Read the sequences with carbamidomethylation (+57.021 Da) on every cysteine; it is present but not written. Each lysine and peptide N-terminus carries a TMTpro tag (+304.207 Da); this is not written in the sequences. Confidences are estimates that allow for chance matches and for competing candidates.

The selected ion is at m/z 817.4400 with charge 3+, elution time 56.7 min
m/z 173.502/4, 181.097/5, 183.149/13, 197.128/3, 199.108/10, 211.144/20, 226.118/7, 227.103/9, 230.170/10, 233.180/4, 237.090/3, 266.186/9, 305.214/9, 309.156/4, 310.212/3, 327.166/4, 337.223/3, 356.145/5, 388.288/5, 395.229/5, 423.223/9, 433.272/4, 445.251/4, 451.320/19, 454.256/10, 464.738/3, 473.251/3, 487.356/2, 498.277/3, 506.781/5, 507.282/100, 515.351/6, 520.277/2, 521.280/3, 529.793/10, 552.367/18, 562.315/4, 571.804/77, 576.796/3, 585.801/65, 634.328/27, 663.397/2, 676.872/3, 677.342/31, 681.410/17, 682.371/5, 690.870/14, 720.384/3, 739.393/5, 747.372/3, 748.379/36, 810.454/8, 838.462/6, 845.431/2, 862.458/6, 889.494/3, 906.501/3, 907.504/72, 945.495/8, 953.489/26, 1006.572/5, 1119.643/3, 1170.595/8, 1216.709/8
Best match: QEDAPM[+15.9949]IEPLVPEETK (almost certain)
Chemical formula: C95[13C]14H178N20[15N]4O36S; Theoretical neutral mass: 2449.2907 Da; Precursor error: +3.0 ppm; Intensity explained: 35%; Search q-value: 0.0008; Neutral mass: 2449.298 Da
Interpreted peaks:
m/z 173.502/4 unknown, 181.097/5 unknown, 183.149/13 unknown, 197.128/3 unknown, 199.108/10 unknown, 211.144/20 unknown, 226.118/7 unknown, 227.103/9 unknown, 230.170/10 unknown, 233.180/4 unknown, 237.090/3 unknown, 266.186/9 unknown, 305.214/9 cleaved tag, 309.156/4 unknown, 310.212/3 int PLV, 327.166/4 unknown, 337.223/3 unknown, 356.145/5 int PEE, 388.288/5 unknown, 395.229/5 unknown, 423.223/9 unknown, 433.272/4 b1, 445.251/4 y5-H2O²⁺, 451.320/19 y1, 454.256/10 y5²⁺, 464.738/3 unknown, 473.251/3 unknown, 487.356/2 unknown, 498.277/3 unknown, 506.781/5 unknown, 507.282/100 unknown, 515.351/6 unknown, 520.277/2 unknown, 521.280/3 unknown, 529.793/10 unknown, 552.367/18 y2, 562.315/4 b2, 571.804/77 unknown, 576.796/3 unknown, 585.801/65 unknown, 634.328/27 unknown, 663.397/2 y3-H2O, 676.872/3 unknown, 677.342/31 b3, 681.410/17 y3, 682.371/5 unknown, 690.870/14 unknown, 720.384/3 a4, 739.393/5 unknown, 747.372/3 unknown, 748.379/36 b4, 810.454/8 y4, 838.462/6 unknown, 845.431/2 b5, 862.458/6 unknown, 889.494/3 y5-H2O, 906.501/3 unknown, 907.504/72 y5, 945.495/8 unknown, 953.489/26 unknown, 1006.572/5 y6, 1119.643/3 unknown, 1170.595/8 b8-CH4SO, 1216.709/8 y8

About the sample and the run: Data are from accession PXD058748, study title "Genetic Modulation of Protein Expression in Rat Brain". The biological material was derived from Rattus norvegicus. Experimental condition: material: whole brain. Digest: trypsin. MS/MS on Orbitrap Fusion, fragmentation by HCD.